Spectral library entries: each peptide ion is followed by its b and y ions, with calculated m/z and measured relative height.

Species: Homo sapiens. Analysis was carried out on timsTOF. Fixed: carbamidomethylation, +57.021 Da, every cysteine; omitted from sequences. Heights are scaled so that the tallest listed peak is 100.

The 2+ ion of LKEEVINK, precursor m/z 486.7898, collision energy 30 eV
[261.156] 32 [y2]
[371.229] 23 [b3]
[374.240] 14 [y3]
[473.308] 26 [y4]
[599.340] 16 [b5]
[602.351] 32 [y5]
[712.424] 17 [b6]
[731.393] 100 [y6]
[826.467] 30 [b7]
[859.488] 28 [y7]

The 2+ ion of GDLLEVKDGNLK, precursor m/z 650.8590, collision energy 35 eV
[286.140] 41 [b3]
[399.224] 51 [b4]
[528.266] 44 [b5]
[627.335] 48 [b6]
[674.383] 6 [y6]
[773.452] 51 [y7]
[902.494] 100 [y8]
[927.478] 38 [b9]
[1015.578] 34 [y9]

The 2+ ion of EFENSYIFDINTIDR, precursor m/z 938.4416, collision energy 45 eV
[290.146] 100 [y2]
[406.161] 17 [b3]
[504.278] 26 [y4]
[607.236] 23 [b5]
[618.321] 21 [y5]
[731.405] 64 [y6]
[846.432] 39 [y7]
[993.500] 47 [y8]
[1106.584] 8 [y9]
[1356.679] 53 [y11]

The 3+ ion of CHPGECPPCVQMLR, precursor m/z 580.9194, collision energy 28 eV
[298.097] 48 [b2]
[403.704] 51 [y6++]
[419.243] 23 [y3]
[419.652] 44 [b7++]
[452.171] 19 [b4]
[452.231] 100 [y7++]
[500.757] 56 [y8++]
[547.302] 32 [y4]
[548.194] 21 [b9++]
[581.214] 64 [b5]
[646.370] 51 [y5]
[741.244] 22 [b6]
[806.401] 91 [y6]
[838.297] 19 [b7]
[903.454] 34 [y7]
[1000.507] 32 [y8]
[1095.380] 39 [b9]

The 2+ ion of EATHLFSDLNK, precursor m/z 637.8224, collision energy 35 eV
[261.156] 70 [y2]
[374.240] 53 [y3]
[439.194] 14 [b4]
[489.267] 71 [y4]
[552.278] 100 [b5]
[576.299] 41 [y5]
[723.367] 23 [y6]
[786.378] 51 [b7]
[836.451] 82 [y7]
[901.405] 65 [b8]
[973.510] 14 [y8]
[1014.489] 45 [b9]
[1074.558] 85 [y9]
[1128.532] 35 [b10]

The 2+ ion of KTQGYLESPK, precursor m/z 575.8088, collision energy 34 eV
[331.198] 68 [y3]
[573.324] 100 [y5]
[691.377] 26 [b6]
[736.388] 81 [y6]
[793.409] 69 [y7]
[820.420] 69 [b7]
[907.452] 56 [b8]
[1022.515] 53 [y9]